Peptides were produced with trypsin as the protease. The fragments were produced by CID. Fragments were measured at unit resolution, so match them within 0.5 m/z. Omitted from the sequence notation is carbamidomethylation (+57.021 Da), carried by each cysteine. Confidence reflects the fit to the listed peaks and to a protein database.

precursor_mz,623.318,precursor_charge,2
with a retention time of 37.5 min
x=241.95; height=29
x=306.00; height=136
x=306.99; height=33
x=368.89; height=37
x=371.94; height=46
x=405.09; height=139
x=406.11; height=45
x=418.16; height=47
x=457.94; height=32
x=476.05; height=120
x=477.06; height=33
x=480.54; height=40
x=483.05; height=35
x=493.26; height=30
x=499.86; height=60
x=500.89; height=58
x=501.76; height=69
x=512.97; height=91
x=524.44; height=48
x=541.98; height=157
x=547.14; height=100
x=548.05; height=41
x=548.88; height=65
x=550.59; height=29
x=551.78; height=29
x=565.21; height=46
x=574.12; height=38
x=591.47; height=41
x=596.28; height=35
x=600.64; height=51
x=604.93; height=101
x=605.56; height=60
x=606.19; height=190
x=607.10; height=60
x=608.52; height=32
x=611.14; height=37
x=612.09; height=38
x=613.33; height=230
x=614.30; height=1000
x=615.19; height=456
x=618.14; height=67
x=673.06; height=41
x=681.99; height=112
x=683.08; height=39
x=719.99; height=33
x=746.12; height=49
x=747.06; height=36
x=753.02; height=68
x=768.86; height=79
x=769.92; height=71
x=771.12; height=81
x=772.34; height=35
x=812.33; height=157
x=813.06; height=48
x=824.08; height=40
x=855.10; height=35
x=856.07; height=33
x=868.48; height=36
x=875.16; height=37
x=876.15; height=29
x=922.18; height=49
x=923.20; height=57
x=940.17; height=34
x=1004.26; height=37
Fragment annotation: b2 = 241.95 | y2 = 306.00 | y3 = 405.09 | y3 13C = 406.11 | y4 = 476.05 | y4 13C = 477.06 | b4-NH3 = 483.05 | y5 = 547.14 | y5 13C = 548.05 | b5-NH3 = 611.14 | prec-H2O(2+) = 614.30 | y6 = 618.14 | b9-NH3 = 923.20 | y9 = 1004.26
Peptide call: QLEEQAAAVMR, 99%
Mods: none
Calculated mass: 1244.6183 Da
Matched intensity: 36%
Bond coverage: 6 of 10
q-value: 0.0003
Observed mass: 1244.621 Da
Order taken from the database: Q1-L2, E3-Q5, M10-R11